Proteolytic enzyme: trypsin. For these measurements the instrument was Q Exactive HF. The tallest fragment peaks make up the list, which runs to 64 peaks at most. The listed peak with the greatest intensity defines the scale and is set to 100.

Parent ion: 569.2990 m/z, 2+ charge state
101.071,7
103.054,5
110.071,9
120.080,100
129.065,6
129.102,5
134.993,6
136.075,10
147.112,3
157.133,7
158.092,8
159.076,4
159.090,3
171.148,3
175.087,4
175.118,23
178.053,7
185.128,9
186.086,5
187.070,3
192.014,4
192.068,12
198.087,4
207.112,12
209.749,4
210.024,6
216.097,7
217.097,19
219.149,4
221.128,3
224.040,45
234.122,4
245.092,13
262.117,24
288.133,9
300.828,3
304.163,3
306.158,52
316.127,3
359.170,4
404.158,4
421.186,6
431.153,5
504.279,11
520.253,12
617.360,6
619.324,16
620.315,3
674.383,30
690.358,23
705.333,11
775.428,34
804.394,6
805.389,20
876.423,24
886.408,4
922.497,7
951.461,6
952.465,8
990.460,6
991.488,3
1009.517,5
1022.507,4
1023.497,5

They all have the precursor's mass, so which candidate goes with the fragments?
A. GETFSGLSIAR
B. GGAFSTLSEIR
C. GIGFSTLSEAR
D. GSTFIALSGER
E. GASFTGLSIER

Option E: GASFTGLSIER. Number of matched b and y ions: 2 for A, 4 for B, 1 for C, 2 for D and 10 for E.

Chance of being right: 0.99
Peak assignments:
| m/z | ion |
|---|---|
| 101.07 | a2 |
| 120.08 | imm(F) |
| 129.07 | b2 |
| 158.09 | y1-NH3 |
| 175.12 | y1 |
| 198.09 | b3-H2O |
| 216.10 | b3 |
| 304.16 | y2 |
| 504.28 | y4 |
| 617.36 | y5 |
| 674.38 | y6 |
| 775.43 | y7 |
| 922.50 | y8 |
| 1009.52 | y9 |
Probable co-eluting peptide: FNADAVVDMR, 2+, precursor 569.27. Ions: b2 262.12, y2 306.16, y3 421.19, y4 520.25, y5 619.32, y6 690.36, y7 805.39, y8 876.42, y9 990.46